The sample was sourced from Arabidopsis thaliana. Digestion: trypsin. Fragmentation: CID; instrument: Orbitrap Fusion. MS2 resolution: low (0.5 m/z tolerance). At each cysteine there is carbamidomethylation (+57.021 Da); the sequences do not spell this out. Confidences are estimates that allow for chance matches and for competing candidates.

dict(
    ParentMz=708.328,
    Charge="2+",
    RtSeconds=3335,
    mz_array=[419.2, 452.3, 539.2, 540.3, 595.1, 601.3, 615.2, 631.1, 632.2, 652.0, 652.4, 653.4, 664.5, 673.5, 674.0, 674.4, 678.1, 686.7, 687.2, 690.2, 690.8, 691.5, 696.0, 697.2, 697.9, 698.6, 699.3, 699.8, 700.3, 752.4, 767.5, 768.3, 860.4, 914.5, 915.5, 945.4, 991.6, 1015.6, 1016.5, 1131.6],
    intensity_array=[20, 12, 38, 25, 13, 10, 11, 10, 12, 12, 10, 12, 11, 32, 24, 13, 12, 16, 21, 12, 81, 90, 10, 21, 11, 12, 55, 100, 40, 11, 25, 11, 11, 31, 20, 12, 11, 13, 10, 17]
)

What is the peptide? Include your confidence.
1. NGNDTFDISSFAK (99%)

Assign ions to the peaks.
452.3 y(4), 539.2 y(5), 652.4 y(6), 767.5 y(7), 914.5 y(8), 1015.6 y(9), 632.2 b(6)-NH3, 860.4 b(8)-NH3, 699.3 precursor-H2O^2, 768.3 y(7) 13C, 915.5 y(8) 13C, 1016.5 y(9) 13C

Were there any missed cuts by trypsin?
No missed cleavages.

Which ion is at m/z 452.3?
The identity of the m/z 452.3 peak is y(4): the last 4 residues (SFAK), charge 1+.

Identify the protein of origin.
Methylthioribose-1-phosphate isomerase (At2g05830, Q9ZUG4), residues 354 to 366 (other genes whose proteins hold it: 4).